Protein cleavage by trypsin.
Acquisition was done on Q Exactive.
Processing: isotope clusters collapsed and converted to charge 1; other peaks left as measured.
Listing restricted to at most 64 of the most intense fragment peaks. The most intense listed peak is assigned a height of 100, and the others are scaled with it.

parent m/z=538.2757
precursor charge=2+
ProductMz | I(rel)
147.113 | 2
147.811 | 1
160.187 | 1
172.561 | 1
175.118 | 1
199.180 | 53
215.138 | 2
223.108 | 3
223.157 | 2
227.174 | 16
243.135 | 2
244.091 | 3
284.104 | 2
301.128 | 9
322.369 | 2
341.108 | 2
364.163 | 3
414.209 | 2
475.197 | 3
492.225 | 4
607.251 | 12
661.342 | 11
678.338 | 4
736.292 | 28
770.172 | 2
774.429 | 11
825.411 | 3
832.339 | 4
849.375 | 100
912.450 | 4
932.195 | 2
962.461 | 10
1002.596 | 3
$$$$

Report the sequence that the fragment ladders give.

The precursor's neutral mass is 1074.537 Da, given m/z 538.2757 and charge 2+.

y-ion ladder, read starting at the C-terminus, from H2O plus a proton (19.018):
y1 147.113: +128.095 = K
y3 364.163: +217.050 = maybe C + N; order not shown
y4 492.225: +128.062 = Q
y5 607.251: +115.026 = D
y6 736.292: +129.041 = E
y7 849.375: +113.083 = L/I
y8 962.461: +113.086 = L/I
End of the y ladder to MH+: 113.08 = L/I

Partial sequence: LLLEDQ<217.050>K. L stands for leucine or isoleucine, which have the same mass.

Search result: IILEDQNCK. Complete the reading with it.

NC weighs 217.052, for the gap of 217.050.
Its calculated mass is 1074.538 Da, and the precursor gives 1074.537.

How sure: 99%
Peak assignments:
849.375,y7
199.180,a2
736.292,y6
227.174,b2
607.251,y5
962.461,y8
492.225,y4
475.197,y4-NH3
244.091,int. DQ
364.163,y3
243.135,int. LE
215.138,int. LE-CO
147.113,y1